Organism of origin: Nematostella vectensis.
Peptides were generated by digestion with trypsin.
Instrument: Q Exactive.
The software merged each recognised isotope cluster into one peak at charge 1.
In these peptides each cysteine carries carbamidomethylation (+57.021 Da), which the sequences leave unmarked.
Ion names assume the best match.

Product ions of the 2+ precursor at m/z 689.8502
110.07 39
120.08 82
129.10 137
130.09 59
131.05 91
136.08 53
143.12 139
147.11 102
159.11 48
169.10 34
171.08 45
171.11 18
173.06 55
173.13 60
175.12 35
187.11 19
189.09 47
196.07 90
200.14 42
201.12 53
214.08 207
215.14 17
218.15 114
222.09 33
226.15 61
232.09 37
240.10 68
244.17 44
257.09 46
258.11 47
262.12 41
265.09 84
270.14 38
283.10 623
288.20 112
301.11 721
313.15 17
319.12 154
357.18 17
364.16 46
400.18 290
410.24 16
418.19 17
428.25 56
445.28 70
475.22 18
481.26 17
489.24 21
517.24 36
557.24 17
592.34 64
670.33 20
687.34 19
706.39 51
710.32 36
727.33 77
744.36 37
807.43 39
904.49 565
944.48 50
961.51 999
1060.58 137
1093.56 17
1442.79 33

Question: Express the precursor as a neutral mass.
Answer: 1377.686 Da, calculated as (m/z − 1.00728) × 2.

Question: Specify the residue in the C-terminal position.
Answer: Lysine (K)

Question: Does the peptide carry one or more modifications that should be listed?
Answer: The answer is yes: carbamylation on the N-terminus.

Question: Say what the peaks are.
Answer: 961.51 (y9) | 301.11 (b3-H2O) | 904.49 (y8) | 400.18 (b4-H2O) | 214.08 (b2-H2O) | 319.12 (b3) | 129.10 (y1-H2O) | 1060.58 (y10) | 218.15 (y2) | 147.11 (y1) | 131.05 (b1) | 120.08 (imm. F) | 445.28 (y4) | 592.34 (y5) | 130.09 (y1-NH3) | 428.25 (y4-NH3) | 201.12 (y2-NH3) | 706.39 (y6) | 944.48 (y9-NH3) | 159.11 (internal-SV-CO) | 189.09 (internal-TS) | 171.08 (internal-TS-H2O) | 200.14 (y2-H2O) | 262.12 (internal-NF) | 807.43 (y7) | 232.09 (b2) | 169.10 (internal-SV-H2O) | 489.24 (internal-NFNI) | 687.34 (internal-PTNFNI) | 187.11 (internal-SV) | 475.22 (b5) | 418.19 (b4) | 313.15 (internal-PTN) | 481.26 (y9^2)

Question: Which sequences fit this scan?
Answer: [Carbamyl]-STSVGPTNFNIAK (prob. 90%)